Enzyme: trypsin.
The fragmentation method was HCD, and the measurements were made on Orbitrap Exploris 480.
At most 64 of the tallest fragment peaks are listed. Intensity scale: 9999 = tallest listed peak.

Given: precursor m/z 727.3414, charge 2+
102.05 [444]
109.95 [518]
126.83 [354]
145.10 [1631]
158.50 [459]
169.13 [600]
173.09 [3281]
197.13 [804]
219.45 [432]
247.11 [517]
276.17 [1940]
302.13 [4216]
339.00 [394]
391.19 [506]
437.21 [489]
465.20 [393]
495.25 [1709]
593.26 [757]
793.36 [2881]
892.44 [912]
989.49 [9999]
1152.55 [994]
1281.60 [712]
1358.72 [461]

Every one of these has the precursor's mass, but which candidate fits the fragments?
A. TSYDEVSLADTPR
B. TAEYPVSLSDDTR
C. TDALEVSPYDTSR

B, i.e. TAEYPVSLSDDTR.

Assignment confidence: 0.99
Peak labels: {"102.05": "immonium E", "145.10": "a_2", "169.13": "internal-PV-CO", "173.09": "b_2", "197.13": "internal-PV", "276.17": "y_2", "302.13": "b_3", "391.19": "y_3", "465.20": "b_4", "495.25": "y_9++", "593.26": "y_5", "793.36": "y_7", "892.44": "y_8", "989.49": "y_9", "1152.55": "y_10", "1281.60": "y_11"}